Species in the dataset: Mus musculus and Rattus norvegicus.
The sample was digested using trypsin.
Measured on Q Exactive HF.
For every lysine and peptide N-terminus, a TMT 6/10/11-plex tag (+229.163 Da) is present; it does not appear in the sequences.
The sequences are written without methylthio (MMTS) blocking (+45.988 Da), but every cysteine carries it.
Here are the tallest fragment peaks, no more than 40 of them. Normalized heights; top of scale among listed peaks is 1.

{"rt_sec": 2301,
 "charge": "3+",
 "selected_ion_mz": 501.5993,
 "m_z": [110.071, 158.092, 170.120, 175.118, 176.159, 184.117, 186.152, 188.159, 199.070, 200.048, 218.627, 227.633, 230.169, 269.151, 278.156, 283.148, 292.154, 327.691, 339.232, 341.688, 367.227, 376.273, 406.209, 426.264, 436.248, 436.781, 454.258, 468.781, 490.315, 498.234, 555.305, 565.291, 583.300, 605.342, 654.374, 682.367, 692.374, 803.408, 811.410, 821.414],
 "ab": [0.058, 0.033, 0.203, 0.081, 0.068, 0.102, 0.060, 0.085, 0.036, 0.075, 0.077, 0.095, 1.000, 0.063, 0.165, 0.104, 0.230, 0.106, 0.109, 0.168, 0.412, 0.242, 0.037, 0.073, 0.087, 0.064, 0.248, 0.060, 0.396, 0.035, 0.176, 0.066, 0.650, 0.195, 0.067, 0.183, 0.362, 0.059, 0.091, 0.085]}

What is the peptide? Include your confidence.
  HSEVESDNK (confidence 0.99)

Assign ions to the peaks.
376.273 is y1, 490.315 is y2, 605.342 is y3, 692.374 is y4, 821.414 is y5, 367.227 is b1, 184.117 is b1++, 454.258 is b2, 227.633 is b2++, 583.300 is b3, 292.154 is b3++, 682.367 is b4, 341.688 is b4++, 811.410 is b5, 406.209 is b5++, 803.408 is y5-H2O, 436.248 is b2-H2O, 218.627 is b2-H2O++, 565.291 is b3-H2O, 283.148 is b3-H2O++, 498.234 is b7-H2O++, 339.232 is a1, 426.264 is a2, 555.305 is a3, 654.374 is a4, 110.071 is imm H, 230.169 is tag ion